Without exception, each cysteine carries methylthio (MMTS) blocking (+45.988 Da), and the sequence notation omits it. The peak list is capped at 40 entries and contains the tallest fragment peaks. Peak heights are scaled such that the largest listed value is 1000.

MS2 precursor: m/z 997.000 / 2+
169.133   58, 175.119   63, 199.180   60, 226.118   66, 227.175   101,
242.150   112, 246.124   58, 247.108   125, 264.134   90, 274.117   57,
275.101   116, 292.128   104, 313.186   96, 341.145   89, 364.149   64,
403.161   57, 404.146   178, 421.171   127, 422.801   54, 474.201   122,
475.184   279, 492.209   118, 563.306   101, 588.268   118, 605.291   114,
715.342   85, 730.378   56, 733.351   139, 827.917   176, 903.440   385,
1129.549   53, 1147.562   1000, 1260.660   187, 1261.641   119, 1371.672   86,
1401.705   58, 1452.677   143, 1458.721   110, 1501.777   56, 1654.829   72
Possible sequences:
- QYEALQIPFPQDTE[Methyl]TAK (prob. 80%)
Neutral mass: 1991.985 Da
Assigned peaks:
| m/z | ion |
|---|---|
| 226.118 | int PQ |
| 242.150 | int LQ |
| 264.134 | a2 |
| 274.117 | b2-H2O |
| 275.101 | b2-NH3 |
| 292.128 | b2 |
| 313.186 | int ALQ |
| 341.145 | int PQD |
| 364.149 | int YEA |
| 403.161 | b3-H2O |
| 404.146 | b3-NH3 |
| 421.171 | b3 |
| 474.201 | b4-H2O |
| 475.184 | b4-NH3 |
| 492.209 | b4 |
| 563.306 | y5 |
| 588.268 | b5-NH3 |
| 605.291 | b5 |
| 715.342 | b6-H2O |
| 733.351 | b6 |
| 903.440 | y8 |
| 1129.549 | y10-H2O |
| 1147.562 | y10 |
| 1371.672 | y12-NH3 |
| 1501.777 | y13 |

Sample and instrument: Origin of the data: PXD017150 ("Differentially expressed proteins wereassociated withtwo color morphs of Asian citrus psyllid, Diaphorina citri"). The analysed material came from Diaphorina citri. The study compares protein profiles of blue and non-blue (gray and yellow) color morphs of the Asian citrus psyllid, which differ in flight capacity and in how efficiently they transmit the Huanglongbing-associated bacterium. It also asks how infection with that bacterium changes the abundance of immunity-related proteins in each morph. Proteolysis was carried out with trypsin. Mass spectrometer: Q Exactive.